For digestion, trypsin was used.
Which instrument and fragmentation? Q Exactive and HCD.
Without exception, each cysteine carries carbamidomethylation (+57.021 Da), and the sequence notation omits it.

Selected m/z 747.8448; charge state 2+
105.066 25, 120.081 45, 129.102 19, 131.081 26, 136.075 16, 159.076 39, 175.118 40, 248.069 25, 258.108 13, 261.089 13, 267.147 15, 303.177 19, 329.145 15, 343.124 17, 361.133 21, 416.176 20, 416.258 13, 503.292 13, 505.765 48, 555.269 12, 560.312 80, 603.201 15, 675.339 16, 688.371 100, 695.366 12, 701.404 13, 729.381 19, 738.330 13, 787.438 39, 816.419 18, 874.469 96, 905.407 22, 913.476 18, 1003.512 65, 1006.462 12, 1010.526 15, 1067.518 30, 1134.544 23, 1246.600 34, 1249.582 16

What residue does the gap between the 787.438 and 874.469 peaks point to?
It works out to 87.031, which fits serine (S) (residue mass 87.032).

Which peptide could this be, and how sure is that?
SASDMESVQGSIQR, probability 99%

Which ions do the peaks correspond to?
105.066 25 ?, 120.081 45 ?, 129.102 19 ?, 131.081 26 a2, 136.075 16 ?, 159.076 39 b2, 175.118 40 y1, 248.069 25 ?, 258.108 13 ?, 261.089 13 int. ME, 267.147 15 ?, 303.177 19 y2, 329.145 15 ?, 343.124 17 b4-18, 361.133 21 b4, 416.176 20 ?, 416.258 13 y3, 503.292 13 y4, 505.765 48 ?, 555.269 12 ?, 560.312 80 y5, 603.201 15 b6-18, 675.339 16 ?, 688.371 100 y6, 695.366 12 ?, 701.404 13 ?, 729.381 19 ?, 738.330 13 ?, 787.438 39 y7, 816.419 18 ?, 874.469 96 y8, 905.407 22 ?, 913.476 18 ?, 1003.512 65 y9, 1006.462 12 ?, 1010.526 15 ?, 1067.518 30 ?, 1134.544 23 y10, 1246.600 34 ?, 1249.582 16 y11

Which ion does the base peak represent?
That's y6 at m/z 688.371, in other words the last 6 residues (QGSIQR), charge 1+.

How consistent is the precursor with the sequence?
The calculated m/z equals 747.8463; accordingly, the error equals -2.0 ppm.

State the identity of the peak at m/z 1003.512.
The peak at m/z 1003.512 is assigned to y9, which represents the last 9 residues (ESVQGSIQR), charge 1+.